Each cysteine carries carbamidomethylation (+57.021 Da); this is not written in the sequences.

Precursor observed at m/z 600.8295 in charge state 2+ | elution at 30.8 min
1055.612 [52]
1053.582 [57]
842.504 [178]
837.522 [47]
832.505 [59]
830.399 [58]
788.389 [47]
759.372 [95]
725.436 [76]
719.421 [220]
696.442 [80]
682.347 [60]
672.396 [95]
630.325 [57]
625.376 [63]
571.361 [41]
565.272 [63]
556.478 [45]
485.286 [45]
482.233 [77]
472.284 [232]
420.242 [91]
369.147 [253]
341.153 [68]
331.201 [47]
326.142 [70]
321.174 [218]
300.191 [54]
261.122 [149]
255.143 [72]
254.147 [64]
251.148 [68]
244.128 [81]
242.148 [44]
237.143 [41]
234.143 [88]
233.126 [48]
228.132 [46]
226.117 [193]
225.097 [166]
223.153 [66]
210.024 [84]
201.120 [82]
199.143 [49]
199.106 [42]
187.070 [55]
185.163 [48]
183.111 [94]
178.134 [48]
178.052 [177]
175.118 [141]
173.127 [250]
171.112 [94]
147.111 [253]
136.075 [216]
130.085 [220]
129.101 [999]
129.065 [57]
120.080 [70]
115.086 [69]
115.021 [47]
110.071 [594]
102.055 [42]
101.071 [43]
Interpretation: (+43.01)-TSHITVVVSSK [85%]
Chemical formula: C51H89N15O18
Calculated monoisotopic mass: 1199.6510 Da
Precursor mass error: -5.5 ppm
Intensity explained: 45%
Backbone bonds with an ion: 8 of 10
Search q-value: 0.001
Protein: Large ribosomal subunit protein uL22 (rplV, Q9L0D5)
Stretches of unproven order: T1-S2, T5-V6
Labelled peaks:
* 110.071 = immonium H
* 129.101 = y1-H2O
* 130.085 = y1-NH3
* 147.111 = y1
* 234.143 = y2
* 300.191 = int TVV
* 321.174 = y3
* 341.153 = a3
* 369.147 = b3
* 420.242 = y4
* 482.233 = b4
* 485.286 = y9²⁺
* 565.272 = b5-H2O
* 682.347 = b6
* 719.421 = y7
* 832.505 = y8

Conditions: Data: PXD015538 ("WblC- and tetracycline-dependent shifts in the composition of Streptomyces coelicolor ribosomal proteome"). Organism of origin: Streptomyces coelicolor A3(2). Sample details: strain: A3(2); material: 70S ribosome fraction; genotype: wild type; treatment: untreated. For digestion, trypsin was used. Fragmentation: HCD; instrument: Q Exactive.